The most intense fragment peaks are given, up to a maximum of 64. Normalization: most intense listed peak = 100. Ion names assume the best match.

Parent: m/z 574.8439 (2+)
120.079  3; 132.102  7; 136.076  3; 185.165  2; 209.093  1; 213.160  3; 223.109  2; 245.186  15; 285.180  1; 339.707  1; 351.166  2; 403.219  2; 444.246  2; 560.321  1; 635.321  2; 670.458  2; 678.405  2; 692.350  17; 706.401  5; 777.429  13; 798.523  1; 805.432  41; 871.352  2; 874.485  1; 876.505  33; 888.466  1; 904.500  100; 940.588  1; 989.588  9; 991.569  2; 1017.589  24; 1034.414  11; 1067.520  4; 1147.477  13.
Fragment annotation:
* 904.500 = b9
* 805.432 = b8
* 876.505 = a9
* 1017.589 = b10
* 692.350 = b7
* 245.186 = y2
* 989.588 = a10
* 132.102 = y1
* 213.160 = LV internal
* 444.246 = b9-17^2+
* 185.165 = LV-28 internal
* 635.321 = b6
* 670.458 = y6
* 403.219 = b8^2+
* 351.166 = b4
* 940.588 = y9
* 209.093 = b2
* 798.523 = y7
Best candidate: [-17.0265]-QPAAQRGLVLL, probability 0.99
Formula: C52H89N15O14
Theoretical neutral mass: 1147.6713 Da
Error: +1.7 ppm
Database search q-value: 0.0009
Protein's organism: Homo sapiens

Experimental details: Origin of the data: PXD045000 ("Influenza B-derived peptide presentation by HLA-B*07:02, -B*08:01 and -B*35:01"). Species of origin: Homo sapiens. Sample conditions: strain: C1R.B*07:02; material: B-lymphoblastoid cells; genotype: transfected with HLA-B*07:02; treatment: uninfected; extract: HLA class I peptides immunopurified with W6/32 antibody; fraction: pool 4. There was no protease digestion in this experiment. Note that the instrument was Q Exactive.